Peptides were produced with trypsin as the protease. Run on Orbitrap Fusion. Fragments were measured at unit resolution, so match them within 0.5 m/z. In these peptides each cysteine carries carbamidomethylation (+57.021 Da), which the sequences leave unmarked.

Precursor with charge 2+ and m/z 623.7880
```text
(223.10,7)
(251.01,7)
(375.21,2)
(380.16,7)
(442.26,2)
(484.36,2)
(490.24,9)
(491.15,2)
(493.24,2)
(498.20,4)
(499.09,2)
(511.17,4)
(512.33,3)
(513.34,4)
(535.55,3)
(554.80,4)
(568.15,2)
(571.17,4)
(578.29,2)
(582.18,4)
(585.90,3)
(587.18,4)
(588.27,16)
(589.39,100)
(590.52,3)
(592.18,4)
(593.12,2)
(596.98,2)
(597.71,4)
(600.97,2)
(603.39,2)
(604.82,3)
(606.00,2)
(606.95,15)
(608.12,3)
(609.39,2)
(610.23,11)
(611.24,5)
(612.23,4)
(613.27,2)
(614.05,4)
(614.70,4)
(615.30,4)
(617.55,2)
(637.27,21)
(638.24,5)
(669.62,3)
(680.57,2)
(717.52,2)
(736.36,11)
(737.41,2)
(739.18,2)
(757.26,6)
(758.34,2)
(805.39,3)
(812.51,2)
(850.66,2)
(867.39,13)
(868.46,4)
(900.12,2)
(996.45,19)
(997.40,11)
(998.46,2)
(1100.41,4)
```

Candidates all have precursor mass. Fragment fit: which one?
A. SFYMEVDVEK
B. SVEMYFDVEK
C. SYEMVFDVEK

Answer: C
Matched b and y ions per candidate: 5 for A, 6 for B and 13 for C.

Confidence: confident
Annotated peaks: 223.10 a2, 251.01 b2, 375.21 y3, 380.16 b3, 490.24 y4, 491.15 y4 13C, 511.17 b4, 592.18 b5-H2O, 610.23 b5, 611.24 b5 13C, 637.27 y5, 638.24 y5 13C, 736.36 y6, 737.41 y6 13C, 757.26 b6, 758.34 b6 13C, 867.39 y7, 868.46 y7 13C, 996.45 y8, 997.40 y8 13C, 1100.41 b9